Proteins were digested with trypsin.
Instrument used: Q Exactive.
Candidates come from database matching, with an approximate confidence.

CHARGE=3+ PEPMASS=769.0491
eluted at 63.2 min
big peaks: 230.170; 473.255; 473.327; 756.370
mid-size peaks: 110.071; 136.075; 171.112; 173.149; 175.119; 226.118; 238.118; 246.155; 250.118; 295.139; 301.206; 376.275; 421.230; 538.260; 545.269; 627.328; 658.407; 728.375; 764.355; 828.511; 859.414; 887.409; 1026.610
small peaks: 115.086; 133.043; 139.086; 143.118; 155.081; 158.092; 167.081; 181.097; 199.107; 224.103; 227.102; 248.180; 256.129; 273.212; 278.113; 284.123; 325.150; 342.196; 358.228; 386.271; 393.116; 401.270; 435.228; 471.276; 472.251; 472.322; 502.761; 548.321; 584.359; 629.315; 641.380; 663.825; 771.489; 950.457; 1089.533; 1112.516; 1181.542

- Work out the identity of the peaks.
  GL-CO internal: 143.118
PG internal: 155.081
GL internal: 171.112
PT-H2O internal: 181.097
PT internal: 199.107
PQ internal: 226.118
whole tag: 230.170
PTG-H2O internal: 238.118
PTG internal: 256.129
a1+: 273.212
PGE internal: 284.123
b1+: 301.206
b2+: 358.228
y1+: 376.275
PQS(ph) internal: 393.116
b3+: 473.255
y2+: 473.327
y9-H3PO4++: 548.321
y3-NH3+: 584.359
b5+: 627.328
y4-NH3+: 641.380
y4+: 658.407
a6+: 728.375
b6+: 756.370
y5+: 771.489
y6+: 828.511
y14-H2O++: 859.414
b7+: 887.409
y8+: 1026.610
b9+: 1112.516
b10-H3PO4+: 1181.542

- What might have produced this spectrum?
    (tmt)-AGDPGEMPQS(ph)PTGLGQPK(tmt) | very strong, 99%